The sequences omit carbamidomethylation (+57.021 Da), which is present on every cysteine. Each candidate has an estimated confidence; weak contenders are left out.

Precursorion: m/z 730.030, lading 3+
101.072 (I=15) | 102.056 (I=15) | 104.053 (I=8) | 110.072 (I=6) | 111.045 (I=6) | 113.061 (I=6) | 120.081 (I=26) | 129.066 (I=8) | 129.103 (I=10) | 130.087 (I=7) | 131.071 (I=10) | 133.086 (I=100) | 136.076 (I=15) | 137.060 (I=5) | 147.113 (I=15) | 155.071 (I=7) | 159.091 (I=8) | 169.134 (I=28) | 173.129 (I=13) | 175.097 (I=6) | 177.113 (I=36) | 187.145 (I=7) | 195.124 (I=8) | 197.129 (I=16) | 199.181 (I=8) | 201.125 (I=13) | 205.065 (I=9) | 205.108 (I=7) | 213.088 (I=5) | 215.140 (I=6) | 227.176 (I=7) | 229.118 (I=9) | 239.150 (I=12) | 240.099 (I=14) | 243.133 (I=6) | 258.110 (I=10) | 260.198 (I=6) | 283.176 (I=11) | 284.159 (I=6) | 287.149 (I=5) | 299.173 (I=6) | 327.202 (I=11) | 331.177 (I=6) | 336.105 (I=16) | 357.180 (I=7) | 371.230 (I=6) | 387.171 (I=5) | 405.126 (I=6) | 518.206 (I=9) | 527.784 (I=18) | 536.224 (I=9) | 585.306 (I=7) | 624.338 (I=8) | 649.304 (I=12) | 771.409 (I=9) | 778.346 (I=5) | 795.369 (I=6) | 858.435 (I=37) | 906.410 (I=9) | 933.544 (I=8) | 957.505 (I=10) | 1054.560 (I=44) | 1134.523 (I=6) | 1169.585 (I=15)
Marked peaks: y1 at 147.113, y2 at 260.198, y5 at 624.338, y6 at 771.409, y7 at 858.435, y8 at 957.505, y9 at 1054.560, y9++ at 527.784, y10 at 1169.585, y10++ at 585.306, b2 at 205.065, b3 at 336.105, b5 at 536.224, b6 at 649.304, b7 at 778.346, b8 at 906.410, b10 at 1134.523, y1-H2O at 129.103, y1-NH3 at 130.087, b4-H2O at 405.126, b5-H2O at 518.206, int QLD at 357.180, imm. Q at 101.072, imm. E at 102.056, imm. M at 104.053, imm. F at 120.081, imm. Y at 136.076
Top hit: M[Oxidation]GMSIIEQLDPVSFSNYLK, 0.80 or MGM[Oxidation]SIIEQLDPVSFSNYLK, 0.20
Protein's organism: Homo sapiens
Neutral mass: 2187.068 Da

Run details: The analysed material came from Homo sapiens. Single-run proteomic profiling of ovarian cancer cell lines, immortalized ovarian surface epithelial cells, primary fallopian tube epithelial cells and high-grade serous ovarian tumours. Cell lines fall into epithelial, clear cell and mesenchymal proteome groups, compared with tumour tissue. Conditions of this sample: material: cell line; strain: TOV112D. Peptides were produced with trypsin as the protease. Precursors were fragmented using HCD.